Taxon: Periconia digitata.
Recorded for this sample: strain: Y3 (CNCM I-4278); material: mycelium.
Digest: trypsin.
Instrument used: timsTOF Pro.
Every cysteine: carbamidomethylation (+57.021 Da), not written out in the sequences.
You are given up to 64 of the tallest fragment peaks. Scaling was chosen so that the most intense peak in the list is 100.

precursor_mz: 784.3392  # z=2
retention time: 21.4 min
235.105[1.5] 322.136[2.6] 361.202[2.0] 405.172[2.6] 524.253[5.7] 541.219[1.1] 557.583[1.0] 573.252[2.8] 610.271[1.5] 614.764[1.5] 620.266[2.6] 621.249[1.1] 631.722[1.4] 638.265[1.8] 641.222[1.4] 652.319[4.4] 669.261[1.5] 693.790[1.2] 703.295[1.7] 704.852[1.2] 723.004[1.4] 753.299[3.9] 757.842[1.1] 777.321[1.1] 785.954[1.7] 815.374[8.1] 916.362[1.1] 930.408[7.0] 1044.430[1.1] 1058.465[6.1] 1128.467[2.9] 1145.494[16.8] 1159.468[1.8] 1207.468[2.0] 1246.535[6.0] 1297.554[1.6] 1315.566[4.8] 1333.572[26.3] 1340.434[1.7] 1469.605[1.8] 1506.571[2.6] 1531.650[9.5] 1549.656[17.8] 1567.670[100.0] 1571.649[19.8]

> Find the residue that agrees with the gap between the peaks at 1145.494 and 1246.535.
Subtraction gives 101.041, which matches the residue mass of threonine (T) (101.048).

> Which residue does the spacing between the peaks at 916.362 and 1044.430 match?
The two peaks differ by 128.068; this matches glutamine (Q), residue mass 128.059.

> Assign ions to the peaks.
p: 1567.670
y10: 1333.572
y8: 1145.494
y5: 815.374
y6: 930.408
y7: 1058.465
y9: 1246.535
y3: 524.253
y10-H2O: 1315.566
y4: 652.319
b7: 753.299
y8-NH3: 1128.467
y8++: 573.252
b3: 322.136
b4-H2O: 405.172
b6-H2O: 620.266
y2: 361.202
b10: 1207.468
b6: 638.265
y9-H2O++: 614.764
b2: 235.105
y11-H2O++: 693.790
b9: 1044.430
b6-NH3: 621.249
b8: 916.362

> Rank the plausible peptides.
YASTSQDYQYWR (almost certain, 99%)